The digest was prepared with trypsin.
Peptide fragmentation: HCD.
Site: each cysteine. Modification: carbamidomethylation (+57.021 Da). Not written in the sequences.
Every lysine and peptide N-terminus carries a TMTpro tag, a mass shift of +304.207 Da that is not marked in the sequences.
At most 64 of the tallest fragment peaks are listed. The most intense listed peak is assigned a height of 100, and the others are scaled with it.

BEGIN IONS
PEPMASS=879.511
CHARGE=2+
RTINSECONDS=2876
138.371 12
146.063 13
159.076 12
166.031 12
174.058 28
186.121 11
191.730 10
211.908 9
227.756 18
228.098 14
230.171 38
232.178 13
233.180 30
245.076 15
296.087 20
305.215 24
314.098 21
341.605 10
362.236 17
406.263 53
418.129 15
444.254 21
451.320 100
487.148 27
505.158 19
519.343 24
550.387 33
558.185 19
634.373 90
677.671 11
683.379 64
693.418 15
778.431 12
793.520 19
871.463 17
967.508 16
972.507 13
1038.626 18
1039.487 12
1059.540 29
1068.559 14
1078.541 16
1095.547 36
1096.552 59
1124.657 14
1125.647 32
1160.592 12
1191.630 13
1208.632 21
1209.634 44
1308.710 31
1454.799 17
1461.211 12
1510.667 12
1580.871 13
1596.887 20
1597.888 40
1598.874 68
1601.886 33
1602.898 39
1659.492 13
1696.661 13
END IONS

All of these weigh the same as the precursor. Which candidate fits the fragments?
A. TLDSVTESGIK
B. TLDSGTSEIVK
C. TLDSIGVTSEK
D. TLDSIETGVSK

B: TLDSGTSEIVK. Compare the matched b and y ions: 5 for A, 9 for B, 5 for C and 5 for D.

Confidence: firm, 99%
Peaks accounted for: 451.320 = y1 | 550.387 = y2 | 1124.657 = y8 | 406.263 = b1 | 519.343 = b2 | 634.373 = b3 | 778.431 = b5 | 1095.547 = b8 | 1208.632 = b9 | 305.215 = tag ion